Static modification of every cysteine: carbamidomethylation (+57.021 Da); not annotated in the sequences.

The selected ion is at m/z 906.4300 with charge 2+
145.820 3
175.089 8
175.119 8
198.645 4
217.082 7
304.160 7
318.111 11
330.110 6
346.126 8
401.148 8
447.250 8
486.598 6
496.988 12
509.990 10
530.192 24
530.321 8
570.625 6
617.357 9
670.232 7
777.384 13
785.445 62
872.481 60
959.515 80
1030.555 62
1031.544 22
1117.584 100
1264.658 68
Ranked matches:
- AMDTEFSASSPASLLER 99%
Chemical formula: C76H122N20O29S | Calculated mass: 1810.8407 Da | Precursor mass error: +2.6 ppm | Explained intensity: 84% | Cleavages seen: 11 of 16 | Protein match: Integrator complex subunit 6 (INTS6, Q9UL03) | Precursor neutral mass: 1810.845 Da | Order taken from the database: A1-D3, T4-E5, P11-A12
Peak identities: 175.09 a2 | 175.12 y1 | 217.08 internal DT | 304.16 y2 | 318.11 b3 | 346.13 internal DTE | 401.15 b4-H2O | 530.19 b5-H2O | 530.32 y4 | 617.36 y5 | 785.45 y7 | 872.48 y8 | 959.52 y9 | 1030.56 y10 | 1117.58 y11 | 1264.66 y12

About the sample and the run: Sample from Homo sapiens. Ion dissociation was performed by HCD.